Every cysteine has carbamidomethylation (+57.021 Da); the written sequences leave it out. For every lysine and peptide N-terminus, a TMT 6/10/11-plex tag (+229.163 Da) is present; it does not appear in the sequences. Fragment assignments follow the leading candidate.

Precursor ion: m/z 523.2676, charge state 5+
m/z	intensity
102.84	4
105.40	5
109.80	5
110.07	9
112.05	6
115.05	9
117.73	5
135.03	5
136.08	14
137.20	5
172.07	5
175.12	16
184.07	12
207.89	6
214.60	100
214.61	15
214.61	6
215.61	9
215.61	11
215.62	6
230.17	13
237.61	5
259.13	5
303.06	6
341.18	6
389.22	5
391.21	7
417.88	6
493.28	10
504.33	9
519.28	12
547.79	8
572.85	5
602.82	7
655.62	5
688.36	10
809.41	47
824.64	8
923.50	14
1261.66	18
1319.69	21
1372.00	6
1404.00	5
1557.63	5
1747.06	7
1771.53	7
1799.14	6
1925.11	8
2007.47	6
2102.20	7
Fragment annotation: 110.07 [immonium H], 136.08 [immonium Y], 172.07 [internal GGG], 175.12 [y_1], 230.17 [intact tag], 341.18 [b_4++], 602.82 [y_8++], 688.36 [y_11++], 809.41 [b_5], 1261.66 [y_9]
Sequences that fit:
1) QHGEQLGGGGSGGGGYNNSKHR: very likely
Modified residues: only the fixed ones; Formula: C102[13C]8H172N36[15N]2O36; Theoretical neutral mass: 2611.3006 Da; Error: +0.4 ppm; Share of listed intensity explained: 27%; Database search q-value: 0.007; Taxon: Homo sapiens; Precursor neutral mass: 2611.302 Da; Order not shown by the fragments: Q1-E4, L6-S11, G15-H21

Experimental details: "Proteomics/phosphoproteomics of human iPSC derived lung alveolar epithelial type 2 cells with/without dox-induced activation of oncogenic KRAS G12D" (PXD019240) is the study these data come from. The sample material stems from Homo sapiens. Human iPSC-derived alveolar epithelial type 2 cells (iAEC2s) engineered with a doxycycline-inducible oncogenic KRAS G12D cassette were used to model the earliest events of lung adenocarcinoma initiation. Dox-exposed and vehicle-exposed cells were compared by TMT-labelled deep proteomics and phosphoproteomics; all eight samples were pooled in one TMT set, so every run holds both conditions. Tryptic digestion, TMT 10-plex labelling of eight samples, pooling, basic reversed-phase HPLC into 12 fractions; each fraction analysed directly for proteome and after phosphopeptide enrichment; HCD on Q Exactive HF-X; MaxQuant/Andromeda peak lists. Sample conditions: strain: iPSC line with NKX2-1 GFP and SFTPC tdTomato reporters; material: iPSC-derived alveolar epithelial type 2 cells; genotype: doxycycline-inducible KRAS G12D in AAVS1; extract: whole proteome; tmt mix: doxycycline vs vehicle. Digestion of the proteins employed trypsin. Spectra from Q Exactive HF-X. These are deconvoluted peaks, so an ion of higher charge, the precursor included, can appear at its 1+ m/z.